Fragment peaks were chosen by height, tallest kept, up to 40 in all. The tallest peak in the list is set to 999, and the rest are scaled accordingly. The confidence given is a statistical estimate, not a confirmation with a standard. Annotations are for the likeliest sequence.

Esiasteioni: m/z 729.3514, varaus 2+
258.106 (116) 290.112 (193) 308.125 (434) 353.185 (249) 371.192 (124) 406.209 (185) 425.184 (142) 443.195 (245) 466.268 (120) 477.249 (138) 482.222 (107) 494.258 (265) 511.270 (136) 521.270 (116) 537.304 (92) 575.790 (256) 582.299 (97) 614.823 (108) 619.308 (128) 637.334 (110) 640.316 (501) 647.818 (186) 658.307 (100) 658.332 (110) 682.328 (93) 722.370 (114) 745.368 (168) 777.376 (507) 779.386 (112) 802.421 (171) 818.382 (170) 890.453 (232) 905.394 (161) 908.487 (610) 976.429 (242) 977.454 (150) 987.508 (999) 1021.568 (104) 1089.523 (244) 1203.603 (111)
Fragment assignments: 290.112 -> b3-H2O | 308.125 -> b3 | 406.209 -> y3 | 477.249 -> y4 | 482.222 -> b8-H2O++ | 494.258 -> y8++ | 511.270 -> internal-YPIH | 575.790 -> y9++ | 619.308 -> y10++ | 640.316 -> y5 | 647.818 -> y11++ | 777.376 -> y6 | 818.382 -> b7 | 890.453 -> y7 | 987.508 -> y8
Best candidate: YGSYPIHYAC[+57.0215]VK, probability 99%
Mods: carbamidomethylation on C10
Elemental formula: C68H96N16O18S
Error: +5.0 ppm
Share of listed intensity explained: 53%
Bond coverage: 9 of 11
Precursor neutral mass: 1456.688 Da

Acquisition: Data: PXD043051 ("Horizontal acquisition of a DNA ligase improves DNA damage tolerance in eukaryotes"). Species: Adineta vaga. Recorded for this sample: material: whole animal soluble protein extract. The digestion used trypsin. Note that the instrument was timsTOF Pro.